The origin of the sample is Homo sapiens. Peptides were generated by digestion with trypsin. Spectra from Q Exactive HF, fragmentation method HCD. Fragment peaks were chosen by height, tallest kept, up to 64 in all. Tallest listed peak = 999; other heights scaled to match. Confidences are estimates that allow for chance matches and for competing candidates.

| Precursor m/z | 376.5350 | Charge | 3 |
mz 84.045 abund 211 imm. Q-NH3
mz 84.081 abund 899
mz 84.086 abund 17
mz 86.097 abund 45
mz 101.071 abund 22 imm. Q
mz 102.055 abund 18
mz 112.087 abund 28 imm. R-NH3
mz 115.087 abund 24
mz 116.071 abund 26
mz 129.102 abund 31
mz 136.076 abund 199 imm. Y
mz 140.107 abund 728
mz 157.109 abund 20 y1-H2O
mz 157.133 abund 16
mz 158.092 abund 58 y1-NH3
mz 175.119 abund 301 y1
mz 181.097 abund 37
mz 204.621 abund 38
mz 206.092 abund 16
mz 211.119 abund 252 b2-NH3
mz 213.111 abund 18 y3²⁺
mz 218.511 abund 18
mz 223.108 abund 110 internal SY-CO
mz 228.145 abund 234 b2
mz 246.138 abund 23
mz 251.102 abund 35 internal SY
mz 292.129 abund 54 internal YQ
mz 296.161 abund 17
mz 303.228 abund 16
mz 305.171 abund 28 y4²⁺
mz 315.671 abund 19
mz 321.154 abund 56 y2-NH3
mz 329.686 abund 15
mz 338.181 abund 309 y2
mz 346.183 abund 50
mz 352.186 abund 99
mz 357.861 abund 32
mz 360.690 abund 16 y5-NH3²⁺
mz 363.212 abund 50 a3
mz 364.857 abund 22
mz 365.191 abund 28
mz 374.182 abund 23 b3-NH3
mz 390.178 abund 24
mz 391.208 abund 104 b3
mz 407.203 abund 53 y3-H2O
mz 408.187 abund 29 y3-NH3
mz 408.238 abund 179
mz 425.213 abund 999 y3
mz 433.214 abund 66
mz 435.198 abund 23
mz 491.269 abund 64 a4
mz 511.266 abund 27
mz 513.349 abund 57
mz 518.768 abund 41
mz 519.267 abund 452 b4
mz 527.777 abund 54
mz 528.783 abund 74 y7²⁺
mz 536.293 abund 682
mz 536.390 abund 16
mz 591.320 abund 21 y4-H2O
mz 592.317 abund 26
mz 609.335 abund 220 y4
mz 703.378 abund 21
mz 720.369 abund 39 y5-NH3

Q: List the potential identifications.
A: ARYQK[Propionyl]SYR
Match probability: 0.90

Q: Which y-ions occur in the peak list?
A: y1, y2, y3, y4 and y7.